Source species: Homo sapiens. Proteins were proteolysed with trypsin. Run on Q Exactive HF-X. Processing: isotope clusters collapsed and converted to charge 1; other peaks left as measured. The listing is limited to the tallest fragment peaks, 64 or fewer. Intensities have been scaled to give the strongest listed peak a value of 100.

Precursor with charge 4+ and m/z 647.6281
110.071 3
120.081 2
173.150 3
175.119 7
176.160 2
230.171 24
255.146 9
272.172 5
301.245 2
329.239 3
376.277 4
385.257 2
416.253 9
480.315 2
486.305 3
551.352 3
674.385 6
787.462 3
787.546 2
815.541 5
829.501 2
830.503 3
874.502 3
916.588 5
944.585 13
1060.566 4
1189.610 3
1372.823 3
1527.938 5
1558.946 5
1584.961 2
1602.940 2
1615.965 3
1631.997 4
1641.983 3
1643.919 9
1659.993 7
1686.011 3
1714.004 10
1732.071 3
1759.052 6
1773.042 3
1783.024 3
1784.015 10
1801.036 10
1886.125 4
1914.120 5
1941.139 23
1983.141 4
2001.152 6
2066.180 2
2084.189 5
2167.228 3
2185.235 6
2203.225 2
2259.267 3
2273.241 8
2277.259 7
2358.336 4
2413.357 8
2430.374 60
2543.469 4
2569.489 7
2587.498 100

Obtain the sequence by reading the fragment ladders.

Precursor m/z = 647.6281, charge = 4+, neutral mass = 2586.483 Da.

y series, C-terminal end first, starting from the mass of water plus a proton (19.018):
y1 175.119: +156.101 = R
y2 272.172: +97.053 = P
y3 385.257: +113.085 = L/I
y4 486.305: +101.048 = T
y6 674.385: +188.080 = a gap (could be G + M, or S + T, in either order)
y7 787.462: +113.077 = L/I
y8 874.502: +87.040 = S
y 1060.566: +186.064 = a gap (could be W, or A + D, or E + G, in either order)
y 1189.610: +129.044 = E
y 1643.919: +454.309 = a gap (could be K(+229.16) + P, in either order)
y 2259.267: +615.348 = a gap, not read here
Last y ion to whole peptide (MH+): 328.22 = V with the terminal +229.16

The b-ion series, read from the N-terminus, with a start of 1.007 (one proton):
b1 329.239: +328.232 = V with the terminal +229.16
b3 815.541: +486.302 = a gap (could be E + K(+229.16), in either order)
b4 944.585: +129.044 = E
b 1527.938: +583.353 = a gap, not read here
b 1584.961: +57.023 = G
b 1714.004: +129.043 = E
b 1801.036: +87.032 = S
b 1914.120: +113.084 = L/I
b 2001.152: +87.032 = S

The complement of y 486.305 lies 101.04 from b 2001.152: T

From these steps alone: [+229.1629]-V<486.302>E<454.309>EGESLSTTLPR. Any L could be I.

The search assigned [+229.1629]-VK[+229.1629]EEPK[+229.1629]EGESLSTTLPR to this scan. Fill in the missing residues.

- K[+229.1629]E: calculated 486.300, observed 486.302
- PK[+229.1629]: calculated 454.311, observed 454.309
Whole peptide: calculated 2586.484 Da, measured 2586.483.

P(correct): 99%
Fragment matches:
175.12  y1
272.17  y2
385.26  y3
486.31  y4
674.39  y6
787.46  y7
874.50  y8
1060.57  y10
1189.61  y11
1643.92  y13
2259.27  y16
329.24  b1
815.54  b3
944.59  b4
1527.94  b7
1584.96  b8
1714.00  b9
1801.04  b10
1914.12  b11
2001.15  b12
255.15  y2-NH3
1783.02  b10-H2O
1784.02  b10-NH3
1983.14  b12-H2O
2084.19  b13-H2O
2185.24  b14-H2O
301.25  a1
787.55  a3
916.59  a4
1686.01  a9
1773.04  a10
1886.13  a11
2587.50  p
230.17  cleaved tag